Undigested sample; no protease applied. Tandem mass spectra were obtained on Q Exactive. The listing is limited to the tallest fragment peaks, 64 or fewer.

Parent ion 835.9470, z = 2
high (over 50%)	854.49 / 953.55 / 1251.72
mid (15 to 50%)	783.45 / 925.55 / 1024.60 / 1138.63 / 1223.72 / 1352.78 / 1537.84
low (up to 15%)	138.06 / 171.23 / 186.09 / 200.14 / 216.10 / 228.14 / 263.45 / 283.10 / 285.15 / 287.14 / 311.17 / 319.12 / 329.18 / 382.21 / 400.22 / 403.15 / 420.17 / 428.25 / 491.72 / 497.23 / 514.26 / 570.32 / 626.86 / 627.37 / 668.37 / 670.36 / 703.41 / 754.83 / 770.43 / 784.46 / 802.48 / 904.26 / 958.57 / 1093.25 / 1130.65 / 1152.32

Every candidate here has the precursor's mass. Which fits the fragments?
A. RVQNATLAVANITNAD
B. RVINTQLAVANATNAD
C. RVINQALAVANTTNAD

Option: A; peptide: RVQNATLAVANITNAD. Tally of matched b and y ions: 11 for A, 5 for B and 5 for C.

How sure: firm, 99%
Ions assigned: 186.09 = int. NA, 200.14 = int. VQ-28, 216.10 = int. TN, 228.14 = int. VQ, 285.15 = int. VAN, 287.14 = int. NAT, 311.17 = int. NIT-18, 319.12 = y3, 329.18 = int. NIT, 400.22 = int. NATL, 403.15 = y4-17, 420.17 = y4, 668.37 = b13-17^2, 670.36 = b6, 783.45 = b7, 854.49 = b8, 925.55 = a9, 953.55 = b9, 1024.60 = b10, 1138.63 = b11, 1223.72 = a12, 1251.72 = b12, 1352.78 = b13, 1537.84 = b15